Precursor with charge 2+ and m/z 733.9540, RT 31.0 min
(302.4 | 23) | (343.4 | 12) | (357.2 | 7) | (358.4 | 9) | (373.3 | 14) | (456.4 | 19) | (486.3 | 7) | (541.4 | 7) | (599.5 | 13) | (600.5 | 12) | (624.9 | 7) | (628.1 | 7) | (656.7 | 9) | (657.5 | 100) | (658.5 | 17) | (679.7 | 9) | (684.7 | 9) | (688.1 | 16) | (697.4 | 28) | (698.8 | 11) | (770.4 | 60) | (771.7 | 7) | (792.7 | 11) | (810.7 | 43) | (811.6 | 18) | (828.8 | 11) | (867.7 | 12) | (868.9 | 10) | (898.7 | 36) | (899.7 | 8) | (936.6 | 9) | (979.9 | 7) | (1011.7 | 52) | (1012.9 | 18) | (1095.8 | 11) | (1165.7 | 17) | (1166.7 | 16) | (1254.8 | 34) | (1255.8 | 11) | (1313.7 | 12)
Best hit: VISGVLQLGNIAFK(+8)
Estimated probability: 99%
Modified residues: a heavy SILAC label on K14
Precursor mass error: +12.7 ppm
Share of listed intensity explained: 75%
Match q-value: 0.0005
Source protein: Myosin-9 (Myh9, Q8VDD5)
Neutral mass: 1465.893 Da
Ions assigned: 302.4: y2, 373.3: y3, 486.3: y4, 657.5: y6, 770.4: y7, 898.7: y8, 1011.7: y9, 1254.8: y12, 628.1: y12++, 684.7: y13++, 357.2: b4, 456.4: b5, 697.4: b7, 810.7: b8, 867.7: b9, 1165.7: b12, 792.7: b8-H2O, 541.4: a6, 658.5: y6 isotope, 811.6: b8 isotope, 899.7: y8 isotope, 1012.9: y9 isotope, 1255.8: y12 isotope

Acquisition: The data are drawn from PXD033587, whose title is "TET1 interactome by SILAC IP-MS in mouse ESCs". This sample is of Mus musculus origin. Experimental condition: material: embryonic stem cells; silac mix: empty vector IP (light) vs Tet1 FLAG IP (heavy). Protease used: trypsin. Instrument and fragmentation method: LTQ Orbitrap Velos, CID. Fragment tolerance: 0.5 m/z.